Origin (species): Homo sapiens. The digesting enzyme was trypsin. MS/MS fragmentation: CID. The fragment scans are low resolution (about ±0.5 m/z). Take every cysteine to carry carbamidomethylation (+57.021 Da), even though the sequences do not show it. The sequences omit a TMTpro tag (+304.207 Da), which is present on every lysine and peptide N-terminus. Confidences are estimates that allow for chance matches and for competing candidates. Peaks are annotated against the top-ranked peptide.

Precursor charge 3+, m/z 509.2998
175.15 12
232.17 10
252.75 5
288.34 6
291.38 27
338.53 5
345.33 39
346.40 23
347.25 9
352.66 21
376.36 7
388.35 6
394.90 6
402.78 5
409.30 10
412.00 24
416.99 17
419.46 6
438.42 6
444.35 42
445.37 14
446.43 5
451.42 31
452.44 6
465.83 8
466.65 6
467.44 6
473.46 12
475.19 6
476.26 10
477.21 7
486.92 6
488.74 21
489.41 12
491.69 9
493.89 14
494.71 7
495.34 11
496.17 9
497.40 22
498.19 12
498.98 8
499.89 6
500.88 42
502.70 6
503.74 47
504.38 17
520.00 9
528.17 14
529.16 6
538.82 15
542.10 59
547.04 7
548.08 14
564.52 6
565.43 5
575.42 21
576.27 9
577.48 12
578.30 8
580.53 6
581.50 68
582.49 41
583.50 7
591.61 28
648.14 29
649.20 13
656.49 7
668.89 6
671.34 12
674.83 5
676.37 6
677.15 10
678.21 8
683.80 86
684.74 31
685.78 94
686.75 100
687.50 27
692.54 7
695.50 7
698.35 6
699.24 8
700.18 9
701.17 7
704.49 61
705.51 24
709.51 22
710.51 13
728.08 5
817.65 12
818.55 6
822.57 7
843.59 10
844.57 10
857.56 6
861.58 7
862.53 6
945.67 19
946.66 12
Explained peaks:
  175.15 y1
  232.17 y2
  291.38 y5++
  345.33 y3
  376.36 b1
  409.30 b5++
  412.00 y7++
  444.35 y4
  445.37 y4 13C
  473.46 b6++
  503.74 parent-H2O+++
  504.38 b2
  542.10 b7++
  575.42 b3
  576.27 b3 13C
  581.50 y5
  591.61 b8++
  648.14 b9++
  687.50 b4-NH3
  704.49 b4
  705.51 b4 13C
  709.51 y6
  710.51 y6 13C
  817.65 b5
  818.55 b5 13C
  822.57 y7
  945.67 b6
  946.66 b6 13C
Proposed peptide: AQAELQHVLGR
Assignment confidence: confident
Elemental formula: C60[13C]7H113N19[15N]2O19 | Theoretical neutral mass: 1524.8697 Da | Explained intensity: 40% | Bonds covered: 10 of 10 | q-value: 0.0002 | Protein match: Sphingomyelin phosphodiesterase 2 (SMPD2, O60906) | Residues: 385-395 | Organism: Homo sapiens